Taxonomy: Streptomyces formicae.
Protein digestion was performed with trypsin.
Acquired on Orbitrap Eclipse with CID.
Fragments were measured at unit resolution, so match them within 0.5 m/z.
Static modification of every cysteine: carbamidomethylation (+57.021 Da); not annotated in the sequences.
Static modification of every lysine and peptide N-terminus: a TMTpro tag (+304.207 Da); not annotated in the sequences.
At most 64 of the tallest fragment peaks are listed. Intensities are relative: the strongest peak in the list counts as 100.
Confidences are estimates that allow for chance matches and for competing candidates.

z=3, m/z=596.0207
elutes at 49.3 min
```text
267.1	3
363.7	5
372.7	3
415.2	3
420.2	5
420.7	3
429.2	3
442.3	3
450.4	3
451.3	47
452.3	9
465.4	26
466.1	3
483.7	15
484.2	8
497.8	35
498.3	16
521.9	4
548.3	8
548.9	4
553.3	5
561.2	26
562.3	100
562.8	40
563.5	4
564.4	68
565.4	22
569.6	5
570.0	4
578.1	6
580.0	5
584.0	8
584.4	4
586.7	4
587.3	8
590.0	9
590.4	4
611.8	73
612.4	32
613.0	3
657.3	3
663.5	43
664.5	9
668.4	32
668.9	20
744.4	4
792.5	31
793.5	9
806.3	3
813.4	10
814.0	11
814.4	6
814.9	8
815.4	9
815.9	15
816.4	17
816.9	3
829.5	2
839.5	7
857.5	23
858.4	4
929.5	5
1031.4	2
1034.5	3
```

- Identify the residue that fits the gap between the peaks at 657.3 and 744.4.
  Spacing 87.1 -> serine (S), residue mass 87.0.

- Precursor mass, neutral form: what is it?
  That works out to 1785.040 Da: (m/z − 1.00728) × 3.

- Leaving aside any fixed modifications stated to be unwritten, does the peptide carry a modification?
  No, none.

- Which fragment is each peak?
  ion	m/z
b5^2+	372.7
b6^2+	429.2
b1	442.3
y1	451.3
y1 isotope	452.3
y5^2+	465.4
b7^2+	497.8
y6^2+	521.9
b8^2+	562.3
y2	564.4
prec-H2O^3+	590.0
b9^2+	611.8
b4	657.3
y3	663.5
y3 isotope	664.5
b10^2+	668.4
b5	744.4
y4	792.5
y4 isotope	793.5
b6-H2O	839.5
b6	857.5
b6 isotope	858.4
y5	929.5

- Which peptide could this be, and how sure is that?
  1. HSGASLHEVIK | confident, 99%

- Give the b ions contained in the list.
  b1, b4, b5, b6, b7, b8, b9 and b10.

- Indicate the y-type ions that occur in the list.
  y1, y2, y3, y4, y5 and y6.

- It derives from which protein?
  Integration host factor (KY5_1263c, A0A291Q3H5), residues 34 to 44 (not unique: other genes encoding it, 1).

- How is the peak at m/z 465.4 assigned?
  The ion at m/z 465.4 is y5^2+, corresponding to the last 5 residues (HEVIK), charge 2+.